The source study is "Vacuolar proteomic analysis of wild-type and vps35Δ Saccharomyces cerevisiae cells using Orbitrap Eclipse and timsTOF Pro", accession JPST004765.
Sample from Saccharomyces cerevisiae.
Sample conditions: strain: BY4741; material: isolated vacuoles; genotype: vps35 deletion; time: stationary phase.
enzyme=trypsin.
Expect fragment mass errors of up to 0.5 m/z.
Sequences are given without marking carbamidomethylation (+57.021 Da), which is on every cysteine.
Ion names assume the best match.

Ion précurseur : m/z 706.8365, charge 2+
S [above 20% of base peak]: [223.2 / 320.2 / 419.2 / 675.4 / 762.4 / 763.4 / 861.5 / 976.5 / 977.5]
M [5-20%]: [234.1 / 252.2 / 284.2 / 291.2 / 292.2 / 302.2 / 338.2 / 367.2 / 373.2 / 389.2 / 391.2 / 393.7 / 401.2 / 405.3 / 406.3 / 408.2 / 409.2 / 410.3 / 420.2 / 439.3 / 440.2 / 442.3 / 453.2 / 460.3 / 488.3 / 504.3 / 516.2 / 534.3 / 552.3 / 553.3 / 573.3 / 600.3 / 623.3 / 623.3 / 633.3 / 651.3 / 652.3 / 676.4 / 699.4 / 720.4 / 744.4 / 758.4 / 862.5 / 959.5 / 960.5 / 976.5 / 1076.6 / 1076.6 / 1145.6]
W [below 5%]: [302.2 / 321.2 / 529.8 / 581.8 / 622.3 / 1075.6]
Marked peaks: y_3 = 291.2, y_4 = 405.3, y_5 = 504.3, y_7 = 675.4, y_8 = 762.4, y_9 = 861.5, y_10 = 976.5, y_11 = 1075.6, y_12 2+ = 581.8, b_3 = 338.2, b_5 = 552.3, b_6 = 651.3, y_6-H2O = 600.3, y_8-H2O = 744.4, y_10-NH3 = 959.5, y_12-NH3 = 1145.6, b_2-NH3 = 234.1, b_3-H2O = 320.2, b_4-H2O = 419.2, b_5-H2O = 534.3, b_6-H2O = 633.3, b_7-H2O = 720.4, a_2 = 223.2, a_4 = 409.2, a_6 = 623.3, b_4-H2O 13C = 420.2, b_6 13C = 652.3, y_7 13C = 676.4, y_8 13C = 763.4, y_9 13C = 862.5, y_10 13C = 977.5
Assignment: YSSVDVSGNVNSGK, probability 99%
Theoretical neutral mass: 1411.6579 Da
Error: +0.4 ppm
Cleavages seen: 9 of 13
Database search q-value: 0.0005
From protein: SAGA complex subunit SPT8 (SPT8, P38915)
Residues: 361-374
Taxon: Saccharomyces cerevisiae
Peptide ends: one end was not made by the enzyme
Order not shown by the fragments: Y1-S2, G8-N9, S12-K14